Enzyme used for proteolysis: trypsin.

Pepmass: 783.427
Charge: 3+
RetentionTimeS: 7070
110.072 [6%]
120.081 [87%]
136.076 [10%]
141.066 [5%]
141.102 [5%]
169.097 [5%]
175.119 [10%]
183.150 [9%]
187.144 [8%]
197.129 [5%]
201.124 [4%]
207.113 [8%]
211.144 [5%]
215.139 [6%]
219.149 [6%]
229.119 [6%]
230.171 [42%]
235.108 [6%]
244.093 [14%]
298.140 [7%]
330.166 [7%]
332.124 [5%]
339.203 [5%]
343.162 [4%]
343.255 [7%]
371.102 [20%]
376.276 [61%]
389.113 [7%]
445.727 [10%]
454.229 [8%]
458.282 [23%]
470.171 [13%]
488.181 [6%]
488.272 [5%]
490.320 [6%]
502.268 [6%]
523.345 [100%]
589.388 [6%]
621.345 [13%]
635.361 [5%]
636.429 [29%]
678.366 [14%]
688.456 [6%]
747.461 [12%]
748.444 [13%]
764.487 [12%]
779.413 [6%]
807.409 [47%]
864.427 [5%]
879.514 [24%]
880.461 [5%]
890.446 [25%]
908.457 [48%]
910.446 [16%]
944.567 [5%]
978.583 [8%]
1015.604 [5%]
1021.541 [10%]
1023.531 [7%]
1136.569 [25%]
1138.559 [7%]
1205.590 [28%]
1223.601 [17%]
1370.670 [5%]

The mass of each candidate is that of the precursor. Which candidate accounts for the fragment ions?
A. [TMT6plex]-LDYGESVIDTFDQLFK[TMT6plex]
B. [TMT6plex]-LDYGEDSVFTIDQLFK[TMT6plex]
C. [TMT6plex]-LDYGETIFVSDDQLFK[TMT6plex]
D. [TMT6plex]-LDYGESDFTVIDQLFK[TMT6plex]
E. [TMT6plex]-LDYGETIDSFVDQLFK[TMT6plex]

Option E.

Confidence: high, 90%
Annotation:
* 120.081 = immonium F
* 136.076 = immonium Y
* 187.144 = TI-CO internal
* 197.129 = TI-H2O internal
* 201.124 = ID-CO internal
* 207.113 = SF-CO internal
* 215.139 = TI internal
* 229.119 = ID internal
* 230.171 = whole tag
* 235.108 = SF internal
* 244.093 = DQ internal
* 330.166 = TID internal
* 343.162 = VDQ internal
* 343.255 = b1+
* 376.276 = y1+
* 458.282 = b2+
* 523.345 = y2+
* 621.345 = b3+
* 636.429 = y3+
* 678.366 = b4+
* 747.461 = y4-NH3+
* 764.487 = y4+
* 779.413 = a5+
* 807.409 = b5+
* 879.514 = y5+
* 880.461 = a6+
* 890.446 = b6-H2O+
* 908.457 = b6+
* 978.583 = y6+
* 1021.541 = b7+
* 1136.569 = b8+
* 1205.590 = b9-H2O+
* 1223.601 = b9+
* 1370.670 = b10+